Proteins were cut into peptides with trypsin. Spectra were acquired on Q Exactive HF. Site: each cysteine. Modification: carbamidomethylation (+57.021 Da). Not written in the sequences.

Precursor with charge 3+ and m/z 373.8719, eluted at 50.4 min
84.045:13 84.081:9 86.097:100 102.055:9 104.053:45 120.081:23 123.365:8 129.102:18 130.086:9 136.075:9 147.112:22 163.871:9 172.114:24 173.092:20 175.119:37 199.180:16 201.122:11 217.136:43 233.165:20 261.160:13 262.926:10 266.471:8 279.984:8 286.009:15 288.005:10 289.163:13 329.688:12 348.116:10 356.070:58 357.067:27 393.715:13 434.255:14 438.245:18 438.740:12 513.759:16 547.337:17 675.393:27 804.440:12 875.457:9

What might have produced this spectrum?
MIAEQIMKR
Chance of being right: 0.99

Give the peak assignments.
Imm-L/I (86.10); Imm-M (104.05); a2 (217.14); y1 (175.12); y5 (675.39); y7^2 (438.25); y4 (547.34); y3 (434.26); y6-H2O^2 (393.72); Imm-E-H2O (84.05); y6 (804.44); y5-NH3^2 (329.69); Imm-E (102.06); Imm-K-NH3 (84.08)

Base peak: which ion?
Assignment for m/z 86.097: Imm-L/I, i.e. the immonium ion of leucine or isoleucine.

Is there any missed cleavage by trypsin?
Yes; the enzyme missed 1, after K8.

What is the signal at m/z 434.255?
The ion y3 gives the peak at m/z 434.255; it corresponds to the last 3 residues (MKR), charge 1+.